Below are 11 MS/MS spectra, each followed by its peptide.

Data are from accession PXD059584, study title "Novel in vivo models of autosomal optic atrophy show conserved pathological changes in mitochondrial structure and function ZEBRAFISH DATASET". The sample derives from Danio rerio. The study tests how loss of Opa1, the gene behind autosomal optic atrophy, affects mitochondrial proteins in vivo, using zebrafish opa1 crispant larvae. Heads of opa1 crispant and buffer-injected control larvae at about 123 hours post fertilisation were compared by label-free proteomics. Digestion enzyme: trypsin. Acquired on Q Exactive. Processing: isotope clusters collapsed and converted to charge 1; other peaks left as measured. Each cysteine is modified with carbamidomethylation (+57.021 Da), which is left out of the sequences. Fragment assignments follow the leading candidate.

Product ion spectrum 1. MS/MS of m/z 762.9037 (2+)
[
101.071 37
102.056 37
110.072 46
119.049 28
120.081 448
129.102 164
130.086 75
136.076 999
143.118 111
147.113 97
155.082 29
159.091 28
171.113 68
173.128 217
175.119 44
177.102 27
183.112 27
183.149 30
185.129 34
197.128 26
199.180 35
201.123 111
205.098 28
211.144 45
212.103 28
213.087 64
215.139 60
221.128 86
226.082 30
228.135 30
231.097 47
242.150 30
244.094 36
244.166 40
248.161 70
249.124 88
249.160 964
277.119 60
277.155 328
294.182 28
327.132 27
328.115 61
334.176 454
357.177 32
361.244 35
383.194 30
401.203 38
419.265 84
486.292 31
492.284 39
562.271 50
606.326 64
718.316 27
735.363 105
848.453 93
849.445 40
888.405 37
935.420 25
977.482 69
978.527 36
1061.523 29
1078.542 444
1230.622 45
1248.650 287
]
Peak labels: 102.056: Imm-E, 129.102: y1-H2O, 130.086: y1-NH3, 136.076: Imm-Y, 143.118: int(IG-CO), 147.113: y1, 171.113: int(IG), 197.128: int(IT-H2O), 213.087: int(TE-H2O), 215.139: int(IT), 226.082: int(EN-H2O), 231.097: int(TE), 244.094: int(EN), 248.161: y2, 249.160: a2, 277.155: b2, 334.176: b3, 357.177: int(LEN), 361.244: y3, 401.203: int(GITE), 492.284: y4, 606.326: y5, 735.363: y6, 848.453: y7, 1061.523: y9-NH3, 1078.542: y9, 1248.650: y11
Potential peptides:
* YIGITELENMLTK 0.99
Mods: none; Order not fixed by the main ion series: Y1-I2, T5-E6

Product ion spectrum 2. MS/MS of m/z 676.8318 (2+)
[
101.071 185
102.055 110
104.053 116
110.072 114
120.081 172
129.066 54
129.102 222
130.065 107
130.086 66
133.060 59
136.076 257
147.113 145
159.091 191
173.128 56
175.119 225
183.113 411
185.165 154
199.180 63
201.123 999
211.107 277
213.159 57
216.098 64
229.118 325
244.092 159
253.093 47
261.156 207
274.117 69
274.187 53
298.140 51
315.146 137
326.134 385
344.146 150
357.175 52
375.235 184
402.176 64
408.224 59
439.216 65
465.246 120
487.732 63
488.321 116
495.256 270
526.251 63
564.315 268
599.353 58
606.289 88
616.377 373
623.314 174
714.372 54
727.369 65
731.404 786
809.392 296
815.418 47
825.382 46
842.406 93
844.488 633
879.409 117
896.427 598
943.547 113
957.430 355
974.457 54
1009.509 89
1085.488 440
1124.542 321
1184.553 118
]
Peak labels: 101.071: Imm-Q, 102.055: a1, 120.081: Imm-F, 129.102: y1-H2O, 130.086: y1-NH3, 147.113: y1, 159.091: Imm-W, 201.123: a2, 211.107: b2-H2O, 216.098: int(QS), 229.118: b2, 261.156: y2, 274.117: int(SW), 315.146: int(WQ), 326.134: b3-H2O, 344.146: b3, 402.176: int(SWQ), 408.224: y3, 439.216: b4-H2O, 495.256: y4, 526.251: b5-H2O, 606.289: y5-NH3, 623.314: y5, 809.392: y6, 896.427: y7, 1009.509: y8, 1124.542: y9
Potential peptides:
* EVDLSWQSFNK 0.90
Mods: none; Order not fixed by the main ion series: E1-V2

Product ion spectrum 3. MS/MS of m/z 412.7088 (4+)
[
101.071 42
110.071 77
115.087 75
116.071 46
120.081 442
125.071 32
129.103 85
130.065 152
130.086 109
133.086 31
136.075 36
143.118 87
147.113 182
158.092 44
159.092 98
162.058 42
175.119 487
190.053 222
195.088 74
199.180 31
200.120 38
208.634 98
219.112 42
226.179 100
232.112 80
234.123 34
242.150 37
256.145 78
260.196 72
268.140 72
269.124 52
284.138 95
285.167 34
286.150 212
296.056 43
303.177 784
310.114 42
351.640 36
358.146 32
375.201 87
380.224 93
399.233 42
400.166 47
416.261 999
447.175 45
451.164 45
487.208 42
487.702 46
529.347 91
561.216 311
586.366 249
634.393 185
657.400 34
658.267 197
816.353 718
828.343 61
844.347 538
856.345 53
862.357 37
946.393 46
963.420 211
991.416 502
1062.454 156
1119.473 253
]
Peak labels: 101.071: Imm-Q, 110.071: Imm-H, 120.081: Imm-F, 158.092: y1-NH3, 159.092: Imm-W, 175.119: y1, 195.088: b2, 200.120: y3-NH3²⁺, 208.634: y3²⁺, 219.112: int(FA), 242.150: int(LQ), 256.145: int(PW-CO), 284.138: int(PW), 285.167: y2-H2O, 286.150: y2-NH3, 303.177: y2, 310.114: b3, 399.233: y3-NH3, 416.261: y3, 447.175: b4, 487.208: b8-H2O²⁺, 487.702: b8-NH3²⁺, 529.347: y4, 561.216: b5, 586.366: y5, 657.400: y6, 658.267: b6, 816.353: a7, 844.347: b7, 963.420: a8, 991.416: b8, 1062.454: b9, 1119.473: b10
Potential peptides:
* GHDHNPWFAGLLQR 0.99
Mods: none; Order not fixed by the main ion series: G1-H2

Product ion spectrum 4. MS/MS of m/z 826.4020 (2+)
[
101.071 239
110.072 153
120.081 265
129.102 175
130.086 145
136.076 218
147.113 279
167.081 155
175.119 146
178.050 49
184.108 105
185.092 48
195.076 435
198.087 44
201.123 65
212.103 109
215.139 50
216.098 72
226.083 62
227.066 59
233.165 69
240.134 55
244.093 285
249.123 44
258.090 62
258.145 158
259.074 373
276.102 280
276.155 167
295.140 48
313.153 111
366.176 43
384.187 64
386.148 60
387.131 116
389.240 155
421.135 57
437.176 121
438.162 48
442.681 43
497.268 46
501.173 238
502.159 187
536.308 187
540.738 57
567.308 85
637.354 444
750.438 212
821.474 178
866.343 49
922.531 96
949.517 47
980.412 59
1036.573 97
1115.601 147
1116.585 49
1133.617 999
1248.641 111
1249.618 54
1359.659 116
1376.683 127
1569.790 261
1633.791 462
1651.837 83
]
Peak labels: 101.071: a1, 120.081: Imm-F, 129.102: y1-H2O, 130.086: y1-NH3, 147.113: y1, 198.087: int(NT-H2O), 212.103: b2-CH4SO, 215.139: int(IT), 216.098: int(NT), 244.093: int(QD), 249.123: int(TF), 258.090: b2-H2O, 258.145: y2-H2O, 259.074: b2-NH3, 276.102: b2, 276.155: y2, 384.187: int(PNTA), 386.148: b3-H2O, 387.131: b3-NH3, 389.240: y3, 497.268: int(PNTAI), 501.173: b4-H2O, 502.159: b4-NH3, 536.308: y4, 567.308: y10²⁺, 637.354: y5, 750.438: y6, 821.474: y7, 922.531: y8, 1036.573: y9, 1115.601: y10-H2O, 1116.585: y10-NH3, 1133.617: y10, 1248.641: y11, 1359.659: y12-NH3
Potential peptides:
* QM(+15.99)QDPNTAITFLEK 0.99
Mods: oxidation on M2; Order not fixed by the main ion series: Q1-M2

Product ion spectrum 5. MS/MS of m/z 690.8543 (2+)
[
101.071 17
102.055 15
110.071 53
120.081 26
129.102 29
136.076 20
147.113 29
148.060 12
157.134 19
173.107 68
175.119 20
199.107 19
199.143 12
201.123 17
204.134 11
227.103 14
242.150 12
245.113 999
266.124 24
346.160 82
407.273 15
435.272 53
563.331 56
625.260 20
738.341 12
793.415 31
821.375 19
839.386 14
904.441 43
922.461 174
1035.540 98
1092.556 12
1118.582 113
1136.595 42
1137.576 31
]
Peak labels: 101.071: Imm-Q, 102.055: Imm-E, 110.071: Imm-H, 148.060: y1, 199.107: int(TP), 199.143: b2, 227.103: y2-H2O, 245.113: y2, 266.124: int(HQ), 346.160: y3, 407.273: a4, 435.272: b4, 563.331: b5, 793.415: b7, 904.441: b8-H2O, 922.461: b8, 1035.540: b9, 1118.582: b10-H2O, 1136.595: b10
Potential peptides:
* VVVHQETEITPE 0.99
Mods: none; Order not fixed by the main ion series: V3-H4, E6-T7

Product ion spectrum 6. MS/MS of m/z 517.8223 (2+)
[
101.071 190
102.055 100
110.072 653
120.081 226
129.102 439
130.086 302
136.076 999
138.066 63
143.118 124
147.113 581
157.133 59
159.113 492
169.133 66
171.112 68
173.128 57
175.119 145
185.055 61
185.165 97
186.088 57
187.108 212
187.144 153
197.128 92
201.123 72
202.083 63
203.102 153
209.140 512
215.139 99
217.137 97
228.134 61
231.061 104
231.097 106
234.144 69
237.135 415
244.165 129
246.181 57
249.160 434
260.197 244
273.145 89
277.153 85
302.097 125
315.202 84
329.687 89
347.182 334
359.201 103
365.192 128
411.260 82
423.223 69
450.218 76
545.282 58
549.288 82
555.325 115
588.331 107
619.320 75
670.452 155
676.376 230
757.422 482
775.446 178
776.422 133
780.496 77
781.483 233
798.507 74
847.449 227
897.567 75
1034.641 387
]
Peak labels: 101.071: Imm-Q, 110.072: Imm-H, 129.102: y1-H2O, 130.086: y1-NH3, 147.113: y1, 187.144: int(TI-CO), 197.128: int(TI-H2O), 209.140: a2, 215.139: int(TI), 228.134: int(VQ), 237.135: b2, 260.197: y2, 273.145: b5-H2O²⁺, 329.687: b6-H2O²⁺, 347.182: b3-H2O, 365.192: b3, 411.260: int(PTIV), 545.282: b5-H2O, 670.452: y6, 676.376: b6, 775.446: b7, 780.496: y7-H2O, 781.483: y7-NH3, 798.507: y7, 897.567: y8, 1034.641: prec
Potential peptides:
* HVQPTIVLK 0.99
Mods: none; Order not fixed by the main ion series: P4-I6

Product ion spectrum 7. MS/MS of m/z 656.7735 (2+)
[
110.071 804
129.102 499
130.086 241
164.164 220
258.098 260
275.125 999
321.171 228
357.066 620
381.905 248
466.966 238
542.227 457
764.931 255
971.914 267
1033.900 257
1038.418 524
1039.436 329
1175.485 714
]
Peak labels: 110.071: Imm-H, 129.102: y1-H2O, 130.086: y1-NH3, 275.125: b2, 321.171: y3, 1038.418: y10, 1175.485: y11
Potential peptides:
* HHDAETDDASSK 0.90
Mods: none; Order not fixed by the main ion series: D3-A9, S10-K12

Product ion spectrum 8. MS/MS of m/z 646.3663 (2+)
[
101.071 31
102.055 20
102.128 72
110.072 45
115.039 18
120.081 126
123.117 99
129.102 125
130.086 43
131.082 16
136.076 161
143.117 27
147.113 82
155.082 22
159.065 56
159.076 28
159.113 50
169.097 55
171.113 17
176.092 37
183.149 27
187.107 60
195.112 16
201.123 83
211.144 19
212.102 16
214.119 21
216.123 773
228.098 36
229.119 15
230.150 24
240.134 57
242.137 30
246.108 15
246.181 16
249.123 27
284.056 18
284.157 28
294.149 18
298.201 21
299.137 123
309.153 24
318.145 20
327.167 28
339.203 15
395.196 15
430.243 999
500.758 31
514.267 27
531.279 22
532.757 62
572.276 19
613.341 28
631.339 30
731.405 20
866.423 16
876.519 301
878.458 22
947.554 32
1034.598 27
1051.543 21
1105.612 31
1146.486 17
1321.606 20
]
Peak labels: 129.102: y1-H2O, 130.086: y1-NH3, 131.082: int(SA-CO), 136.076: Imm-Y, 147.113: y1, 155.082: int(PG), 159.076: int(SA), 159.113: a2, 169.097: b2-H2O, 187.107: b2, 201.123: int(TV), 228.098: int(SAS-H2O), 230.150: a3, 240.134: b3-H2O, 246.108: int(SAS), 246.181: y2, 318.145: int(PGY), 327.167: b4-H2O, 876.519: y8, 947.554: y9
Potential peptides:
* VSASAPGYLTVVK 0.99
Mods: none; Order not fixed by the main ion series: V1-S2, A3-S4, P6-V11

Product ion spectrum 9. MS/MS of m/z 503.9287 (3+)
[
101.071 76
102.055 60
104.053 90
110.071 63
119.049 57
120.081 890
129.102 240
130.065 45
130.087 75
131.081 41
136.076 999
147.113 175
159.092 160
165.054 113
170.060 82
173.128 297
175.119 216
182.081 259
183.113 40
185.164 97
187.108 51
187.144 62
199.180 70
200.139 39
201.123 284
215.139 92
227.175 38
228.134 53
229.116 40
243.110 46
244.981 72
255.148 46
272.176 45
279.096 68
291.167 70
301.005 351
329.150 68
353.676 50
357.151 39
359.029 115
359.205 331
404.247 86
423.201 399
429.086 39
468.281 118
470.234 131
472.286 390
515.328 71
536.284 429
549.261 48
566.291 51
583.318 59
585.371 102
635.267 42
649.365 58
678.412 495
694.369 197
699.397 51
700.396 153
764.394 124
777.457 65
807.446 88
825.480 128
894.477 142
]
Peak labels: 101.071: Imm-Q, 104.053: Imm-M, 136.076: Imm-Y, 175.119: y1, 200.139: a2, 228.134: b2, 357.151: int(NNQ), 359.205: y3-CH4SO, 423.201: y3, 470.234: b4, 472.286: y4-CH4SO, 536.284: y4, 566.291: b5-NH3, 583.318: b5, 585.371: y5-CH4SO, 649.365: y5, 700.396: y6-CH4SO, 764.394: y6
Potential peptides:
* LNNQLYDIITM(+15.99)R 0.99
Mods: oxidation on M11; Order not fixed by the main ion series: L1-N2, N3-Q4, T10-M11

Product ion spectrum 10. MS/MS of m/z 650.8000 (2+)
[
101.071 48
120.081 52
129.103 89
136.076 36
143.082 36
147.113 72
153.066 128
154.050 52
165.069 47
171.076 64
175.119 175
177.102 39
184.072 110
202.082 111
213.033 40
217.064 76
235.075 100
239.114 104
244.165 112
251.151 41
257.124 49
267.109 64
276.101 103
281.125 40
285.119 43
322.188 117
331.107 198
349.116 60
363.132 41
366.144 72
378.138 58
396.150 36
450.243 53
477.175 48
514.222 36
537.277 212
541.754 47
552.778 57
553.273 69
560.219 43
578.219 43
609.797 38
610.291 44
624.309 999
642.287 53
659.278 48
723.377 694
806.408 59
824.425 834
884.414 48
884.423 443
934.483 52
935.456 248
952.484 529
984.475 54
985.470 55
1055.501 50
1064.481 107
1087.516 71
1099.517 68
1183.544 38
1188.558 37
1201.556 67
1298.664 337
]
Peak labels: 101.071: Imm-Q, 120.081: Imm-F, 175.119: y1, 184.072: b3-H2O, 202.082: b3, 217.064: int(SM(+15.99)-H2O), 235.075: int(SM(+15.99)), 276.101: int(M(+15.99)Q), 285.119: b4-CH4SO, 322.188: y2, 331.107: b4-H2O, 349.116: b4, 363.132: int(SM(+15.99)Q), 450.243: y3, 477.175: b5, 514.222: b6-CH4SO, 537.277: y4, 541.754: y9-NH3²⁺, 578.219: b6, 624.309: y5, 642.287: prec-NH3²⁺, 659.278: b7-H2O, 723.377: y6, 806.408: y7-H2O, 824.425: y7, 935.456: y8-NH3, 952.484: y8, 1099.517: y9
Potential peptides:
* GGSM(+15.99)QTVSSQFR 0.99
Mods: oxidation on M4; Order not fixed by the main ion series: G1-S3

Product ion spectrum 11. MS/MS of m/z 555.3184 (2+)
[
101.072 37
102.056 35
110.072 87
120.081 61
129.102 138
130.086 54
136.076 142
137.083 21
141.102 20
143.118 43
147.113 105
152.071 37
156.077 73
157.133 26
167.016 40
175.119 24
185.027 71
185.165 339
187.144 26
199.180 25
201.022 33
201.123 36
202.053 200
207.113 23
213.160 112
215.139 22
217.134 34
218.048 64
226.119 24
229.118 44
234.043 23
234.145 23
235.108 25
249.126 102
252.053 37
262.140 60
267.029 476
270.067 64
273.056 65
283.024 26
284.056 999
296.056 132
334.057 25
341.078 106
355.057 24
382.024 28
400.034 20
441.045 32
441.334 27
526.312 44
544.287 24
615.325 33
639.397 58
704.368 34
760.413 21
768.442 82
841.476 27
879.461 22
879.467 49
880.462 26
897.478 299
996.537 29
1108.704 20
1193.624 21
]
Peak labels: 102.056: Imm-E, 110.072: Imm-H, 156.077: y1, 185.165: a2, 213.160: b2, 526.312: y4, 639.397: y5, 768.442: y6, 841.476: b7, 879.467: y7-H2O, 880.462: y7-NH3, 897.478: y7, 996.537: y8
Potential peptides:
* IVEELTRIH 0.99
Mods: none; Order not fixed by the main ion series: T6-R7